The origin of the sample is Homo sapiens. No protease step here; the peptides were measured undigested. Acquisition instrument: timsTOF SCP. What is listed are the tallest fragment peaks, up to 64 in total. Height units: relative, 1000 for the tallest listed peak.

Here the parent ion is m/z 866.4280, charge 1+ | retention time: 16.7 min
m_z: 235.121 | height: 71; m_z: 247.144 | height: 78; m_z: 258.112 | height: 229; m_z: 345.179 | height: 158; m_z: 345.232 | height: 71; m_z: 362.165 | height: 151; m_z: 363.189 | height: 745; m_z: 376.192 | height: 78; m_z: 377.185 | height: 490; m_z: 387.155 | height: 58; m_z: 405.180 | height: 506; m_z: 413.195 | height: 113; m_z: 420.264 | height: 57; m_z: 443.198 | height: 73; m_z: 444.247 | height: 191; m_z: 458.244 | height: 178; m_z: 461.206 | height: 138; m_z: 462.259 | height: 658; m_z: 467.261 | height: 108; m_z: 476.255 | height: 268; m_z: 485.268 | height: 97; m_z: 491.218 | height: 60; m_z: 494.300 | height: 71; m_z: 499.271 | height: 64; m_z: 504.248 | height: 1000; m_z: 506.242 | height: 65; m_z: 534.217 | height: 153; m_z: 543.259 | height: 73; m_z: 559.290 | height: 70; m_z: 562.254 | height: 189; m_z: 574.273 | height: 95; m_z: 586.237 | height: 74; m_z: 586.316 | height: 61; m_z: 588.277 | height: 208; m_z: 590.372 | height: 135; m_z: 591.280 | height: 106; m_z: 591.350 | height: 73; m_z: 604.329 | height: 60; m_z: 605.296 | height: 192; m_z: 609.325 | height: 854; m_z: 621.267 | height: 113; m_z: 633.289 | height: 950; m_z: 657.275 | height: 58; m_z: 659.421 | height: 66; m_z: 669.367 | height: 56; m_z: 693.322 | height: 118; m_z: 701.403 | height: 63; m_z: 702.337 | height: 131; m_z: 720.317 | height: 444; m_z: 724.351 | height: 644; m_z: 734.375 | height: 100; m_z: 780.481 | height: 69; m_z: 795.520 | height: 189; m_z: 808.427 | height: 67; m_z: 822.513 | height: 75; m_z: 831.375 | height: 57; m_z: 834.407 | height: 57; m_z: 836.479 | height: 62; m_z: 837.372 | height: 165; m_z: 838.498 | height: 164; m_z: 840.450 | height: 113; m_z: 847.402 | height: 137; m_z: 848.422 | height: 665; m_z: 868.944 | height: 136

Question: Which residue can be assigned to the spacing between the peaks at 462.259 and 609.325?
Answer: The match is phenylalanine (F): gap 147.066, residue mass 147.068.

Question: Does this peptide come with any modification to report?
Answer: None to report.

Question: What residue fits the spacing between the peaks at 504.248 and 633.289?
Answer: Taking the difference yields 129.041, in agreement with glutamate (E), residue mass 129.043.

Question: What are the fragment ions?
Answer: [(363.189, "y3"), (462.259, "y4"), (609.325, "y5"), (724.351, "y6"), (258.112, "b3"), (405.180, "b4"), (504.248, "b5"), (633.289, "b6"), (720.317, "b7"), (345.179, "y3-H2O"), (444.247, "y4-H2O"), (377.185, "a4"), (476.255, "a5"), (605.296, "a6"), (848.422, "precursor-H2O"), (247.144, "internal FV"), (376.192, "internal FVE"), (491.218, "internal DFVE")]

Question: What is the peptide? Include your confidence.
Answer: AADFVESK - 99%

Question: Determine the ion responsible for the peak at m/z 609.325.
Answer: You are looking at y5 at m/z 609.325, which corresponds to the last 5 residues (FVESK), charge 1+.

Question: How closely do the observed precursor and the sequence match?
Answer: By calculation the m/z is 866.4254, which means an error of +3.0 ppm.